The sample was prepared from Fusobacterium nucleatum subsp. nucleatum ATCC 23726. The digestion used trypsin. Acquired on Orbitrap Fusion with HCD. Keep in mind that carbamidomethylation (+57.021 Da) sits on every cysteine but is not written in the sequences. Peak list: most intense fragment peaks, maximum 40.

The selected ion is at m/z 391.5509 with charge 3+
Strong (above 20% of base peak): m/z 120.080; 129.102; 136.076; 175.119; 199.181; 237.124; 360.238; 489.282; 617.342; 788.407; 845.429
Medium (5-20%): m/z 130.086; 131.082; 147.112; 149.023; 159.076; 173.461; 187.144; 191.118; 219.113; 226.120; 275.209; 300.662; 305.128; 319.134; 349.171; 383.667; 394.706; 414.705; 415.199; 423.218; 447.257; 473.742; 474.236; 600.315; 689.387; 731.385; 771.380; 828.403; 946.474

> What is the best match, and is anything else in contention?
1. IITGGNQEGKR (high, 99%)

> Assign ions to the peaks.
175.119 [y1], 360.238 [y3], 489.282 [y4], 617.342 [y5], 731.385 [y6], 788.407 [y7], 394.706 [y7²⁺], 845.429 [y8], 423.218 [y8²⁺], 946.474 [y9], 473.742 [y9²⁺], 600.315 [y5-NH3], 300.662 [y5-NH3²⁺], 771.380 [y7-NH3], 828.403 [y8-NH3], 414.705 [y8-NH3²⁺], 199.181 [a2], 131.082 [internal-TG-CO], 159.076 [internal-TG]